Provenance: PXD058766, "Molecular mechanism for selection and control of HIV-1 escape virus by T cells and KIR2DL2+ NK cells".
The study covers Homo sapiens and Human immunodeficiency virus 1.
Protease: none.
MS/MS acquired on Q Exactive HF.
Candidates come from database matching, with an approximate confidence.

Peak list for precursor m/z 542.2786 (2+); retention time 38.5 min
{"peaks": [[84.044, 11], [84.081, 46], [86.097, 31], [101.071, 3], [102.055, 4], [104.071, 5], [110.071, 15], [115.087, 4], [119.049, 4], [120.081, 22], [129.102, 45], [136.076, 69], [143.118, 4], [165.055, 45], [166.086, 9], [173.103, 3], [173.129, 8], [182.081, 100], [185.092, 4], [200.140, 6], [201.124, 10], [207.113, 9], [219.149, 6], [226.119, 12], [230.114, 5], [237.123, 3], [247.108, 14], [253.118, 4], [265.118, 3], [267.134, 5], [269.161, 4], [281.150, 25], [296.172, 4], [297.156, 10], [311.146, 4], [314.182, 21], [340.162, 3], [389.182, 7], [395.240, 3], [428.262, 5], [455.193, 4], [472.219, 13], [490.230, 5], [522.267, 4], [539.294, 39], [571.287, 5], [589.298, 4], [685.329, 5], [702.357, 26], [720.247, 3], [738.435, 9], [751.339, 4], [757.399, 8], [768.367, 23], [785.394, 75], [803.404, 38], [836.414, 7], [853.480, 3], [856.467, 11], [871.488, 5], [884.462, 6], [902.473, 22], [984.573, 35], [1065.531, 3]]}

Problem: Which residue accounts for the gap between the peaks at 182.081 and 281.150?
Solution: The gap amounts to 99.069; the matching residue is valine (V) at residue mass 99.068.

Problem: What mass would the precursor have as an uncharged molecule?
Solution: The neutral mass is 1082.543 Da, from (m/z − 1.00728) × 2.

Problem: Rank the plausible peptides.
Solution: KANPQYTVY
Match confidence: very strong

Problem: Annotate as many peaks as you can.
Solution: [(84.044, "Imm-Q-NH3"), (84.081, "Imm-K-NH3"), (101.071, "Imm-Q"), (136.076, "Imm-Y"), (173.129, "int TV-CO"), (182.081, "y1"), (200.140, "b2"), (201.124, "int TV"), (226.119, "int PQ"), (237.123, "int YT-CO"), (247.108, "int YT-H2O"), (265.118, "int YT"), (281.150, "y2"), (296.172, "b3-H2O"), (297.156, "b3-NH3"), (314.182, "b3"), (340.162, "int NPQ"), (389.182, "int PQY"), (490.230, "int PQYT"), (522.267, "b5-NH3"), (539.294, "b5"), (589.298, "int PQYTV"), (685.329, "b6-NH3"), (702.357, "b6"), (785.394, "b7-H2O"), (803.404, "b7"), (884.462, "b8-H2O"), (902.473, "b8")]

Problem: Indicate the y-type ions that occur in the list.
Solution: y1 and y2.

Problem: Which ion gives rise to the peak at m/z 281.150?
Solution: Peak at m/z 281.150, assigned y2: the last 2 residues (VY), charge 1+.

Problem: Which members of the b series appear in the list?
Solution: b2, b3, b5, b6, b7 and b8.